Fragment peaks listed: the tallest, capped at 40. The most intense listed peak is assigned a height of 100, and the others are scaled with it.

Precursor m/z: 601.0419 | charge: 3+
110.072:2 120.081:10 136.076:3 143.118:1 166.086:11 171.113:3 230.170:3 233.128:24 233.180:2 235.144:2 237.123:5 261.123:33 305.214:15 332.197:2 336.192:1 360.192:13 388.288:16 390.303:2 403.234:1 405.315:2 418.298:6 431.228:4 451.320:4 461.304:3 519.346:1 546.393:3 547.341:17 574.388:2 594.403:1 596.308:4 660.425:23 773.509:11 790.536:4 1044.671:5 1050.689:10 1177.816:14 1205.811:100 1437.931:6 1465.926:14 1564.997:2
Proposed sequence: [+304.2071]-LEILK[+304.2071]PYVAF - 99%
Theoretical neutral mass: 1800.1046 Da
Precursor mass error: -0.4 ppm
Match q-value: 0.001
Source protein: LOW QUALITY PROTEIN: coiled-coil domain-containing protein 141 (CCDC141, A0A9F2N2T5)
Termini: one end was not made by the enzyme
Residues whose order the peaks leave open: P6-Y7
Peak labels: 120.08: F immonium, 136.08: Y immonium, 143.12: int(VA-CO), 166.09: y1, 171.11: int(VA), 233.13: int(PY-CO), 237.12: y2, 261.12: int(PY), 305.21: intact tag, 336.19: y3, 360.19: int(PYV), 390.30: a1, 418.30: b1, 431.23: int(PYVA), 519.35: a2, 546.39: int(LK[+304.2071]), 547.34: b2, 594.40: b5-H2O++, 596.31: y5, 660.43: b3, 773.51: b4, 1177.82: a5, 1205.81: b5, 1437.93: a7, 1465.93: b7, 1565.00: b8

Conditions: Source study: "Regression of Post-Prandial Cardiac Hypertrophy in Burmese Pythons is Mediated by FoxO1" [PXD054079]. The sample was sourced from Python bivittatus. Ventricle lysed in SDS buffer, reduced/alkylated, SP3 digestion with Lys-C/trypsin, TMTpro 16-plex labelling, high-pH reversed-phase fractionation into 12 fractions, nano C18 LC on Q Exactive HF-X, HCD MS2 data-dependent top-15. Sample conditions: material: heart ventricle tissue; mixed: pooled feeding timepoints (TMT multiplex). Digestion: trypsin. Instrument of acquisition: Q Exactive HF-X. The software merged each recognised isotope cluster into one peak at charge 1.